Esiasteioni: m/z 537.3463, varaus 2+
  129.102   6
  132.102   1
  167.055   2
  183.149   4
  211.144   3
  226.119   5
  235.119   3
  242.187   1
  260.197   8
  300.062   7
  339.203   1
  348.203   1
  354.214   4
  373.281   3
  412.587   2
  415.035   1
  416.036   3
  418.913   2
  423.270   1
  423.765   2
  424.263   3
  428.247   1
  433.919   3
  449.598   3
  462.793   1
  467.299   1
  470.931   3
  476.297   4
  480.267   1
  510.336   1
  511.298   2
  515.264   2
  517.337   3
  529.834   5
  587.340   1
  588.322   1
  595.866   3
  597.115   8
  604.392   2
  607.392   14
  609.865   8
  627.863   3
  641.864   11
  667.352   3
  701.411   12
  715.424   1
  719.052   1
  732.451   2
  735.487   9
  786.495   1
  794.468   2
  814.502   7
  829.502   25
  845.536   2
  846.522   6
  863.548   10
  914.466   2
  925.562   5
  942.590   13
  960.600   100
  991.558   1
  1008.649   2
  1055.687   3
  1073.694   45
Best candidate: LPQKPHLKL
Assignment confidence: 99%
PTMs: none; Chemical formula: C51H88N14O11; Intensity explained: 56%; Observed mass: 1072.678 Da; Order taken from the database: none
Explained peaks:
  129.102   6 (?)
  132.102   1 (y1)
  167.055   2 (?)
  183.149   4 (a2)
  211.144   3 (b2)
  226.119   5 (int(PQ))
  235.119   3 (int(PH))
  242.187   1 (y2-H2O)
  260.197   8 (y2)
  300.062   7 (?)
  339.203   1 (b3)
  348.203   1 (int(PHL))
  354.214   4 (int(PQK))
  373.281   3 (y3)
  412.587   2 (?)
  415.035   1 (?)
  416.036   3 (?)
  418.913   2 (?)
  423.270   1 (?)
  423.765   2 (y7-NH3++)
  424.263   3 (?)
  428.247   1 (?)
  433.919   3 (?)
  449.598   3 (?)
  462.793   1 (b8-H2O++)
  467.299   1 (b4)
  470.931   3 (?)
  476.297   4 (int(KPHL))
  480.267   1 (?)
  510.336   1 (y4)
  511.298   2 (?)
  515.264   2 (?)
  517.337   3 (?)
  529.834   5 (?)
  587.340   1 (?)
  588.322   1 (int(PQKPH))
  595.866   3 (?)
  597.115   8 (?)
  604.392   2 (?)
  607.392   14 (y5)
  609.865   8 (?)
  627.863   3 (?)
  641.864   11 (?)
  667.352   3 (?)
  701.411   12 (b6)
  715.424   1 (?)
  719.052   1 (?)
  732.451   2 (?)
  735.487   9 (y6)
  786.495   1 (a7)
  794.468   2 (?)
  814.502   7 (b7)
  829.502   25 (?)
  845.536   2 (?)
  846.522   6 (y7-NH3)
  863.548   10 (y7)
  914.466   2 (?)
  925.562   5 (b8-NH3)
  942.590   13 (b8)
  960.600   100 (y8)
  991.558   1 (?)
  1008.649   2 (?)
  1055.687   3 (?)
  1073.694   45 (?)

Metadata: The sample analysed here came from Homo sapiens. Conditions of this sample: strain: C1R.B*07:02; material: B-lymphoblastoid cells; genotype: transfected with HLA-B*07:02; treatment: uninfected; extract: HLA class I peptides immunopurified with W6/32 antibody; fraction: pool 6. No digest: the peptides were measured without adding a protease. Mass spectrometer used: Q Exactive.